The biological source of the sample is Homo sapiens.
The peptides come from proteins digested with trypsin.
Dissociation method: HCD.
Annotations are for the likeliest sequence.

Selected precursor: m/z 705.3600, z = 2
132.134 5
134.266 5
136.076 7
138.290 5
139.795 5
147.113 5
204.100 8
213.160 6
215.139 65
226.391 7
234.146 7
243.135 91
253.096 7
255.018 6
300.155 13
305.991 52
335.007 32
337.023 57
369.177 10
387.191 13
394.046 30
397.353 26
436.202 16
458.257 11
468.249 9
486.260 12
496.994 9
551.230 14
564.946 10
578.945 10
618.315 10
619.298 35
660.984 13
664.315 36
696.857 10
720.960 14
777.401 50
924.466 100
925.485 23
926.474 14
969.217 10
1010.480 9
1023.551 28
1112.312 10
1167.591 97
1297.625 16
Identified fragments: 147.11 y1+ +K | 234.15 y2+ +S | 436.20 y4+ +SD | 551.23 y5+ +D | 664.32 y6+ +L | 777.40 y7+ +L | 924.47 y8+ +F | 1023.55 y9+ +V | 1167.59 y11+ +GS | 243.14 b2+ +LE | 300.16 b3+ +G | 387.19 b4+ +S | 486.26 b5+ +V | 369.18 b4-H2O+ | 468.25 b5-H2O+ | 215.14 a2+ | 696.86 precursor-NH3++
ID: LEGSVFLLDSDSK
Confidence: almost certain
Alternatives: -
PTMs: none
Molecular formula: C62H100N14O23
Precursor error: -2.2 ppm
Explained intensity: 56%
Cleavages seen: 10 of 12
Species: Homo sapiens
Measured neutral mass: 1408.705 Da